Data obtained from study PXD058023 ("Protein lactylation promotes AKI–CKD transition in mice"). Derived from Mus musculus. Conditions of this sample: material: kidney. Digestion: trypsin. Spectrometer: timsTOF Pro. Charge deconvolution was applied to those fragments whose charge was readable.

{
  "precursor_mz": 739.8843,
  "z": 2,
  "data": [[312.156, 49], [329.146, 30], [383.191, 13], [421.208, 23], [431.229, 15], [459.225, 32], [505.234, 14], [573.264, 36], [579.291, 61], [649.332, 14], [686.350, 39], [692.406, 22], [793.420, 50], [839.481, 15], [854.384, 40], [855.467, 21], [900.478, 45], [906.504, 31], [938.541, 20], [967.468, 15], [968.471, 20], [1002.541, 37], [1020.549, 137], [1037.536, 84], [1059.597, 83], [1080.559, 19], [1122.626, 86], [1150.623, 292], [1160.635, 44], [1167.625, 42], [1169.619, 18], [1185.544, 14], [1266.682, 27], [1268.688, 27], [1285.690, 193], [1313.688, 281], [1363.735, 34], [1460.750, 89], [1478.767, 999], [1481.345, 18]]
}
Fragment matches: 329.146 y(2) +YF, 579.291 y(4) +HL, 793.420 y(5) +K(+86.04), 906.504 y(6) +L, 1020.549 y(7) +N, 1167.625 y(8) +F, 1266.682 y(9) +V, 1363.735 y(10) +P, 312.156 b(3) +DPV, 459.225 b(4) +F, 573.264 b(5) +N, 686.350 b(6) +L, 900.478 b(7) +K(+86.04), 1037.536 b(8) +H, 1150.623 b(9) +L, 1313.688 b(10) +Y, 431.229 a(4), 1122.626 a(9), 1285.690 a(10), 1478.767 precursor
Best hit: DPVFNLK(+86.04)HLYF
Probability: 0.90
Mods: hydroxyisobutyrylation on K7
Formula: C73H103N15O18
Monoisotopic mass: 1477.7606 Da
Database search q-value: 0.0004
Source protein: Peroxisomal acyl-coenzyme A oxidase 2 (Acox2, Q9QXD1)
Residues: 60-70
Organism: Mus musculus
Neutral mass: 1477.754 Da
Residues the ladder does not order: none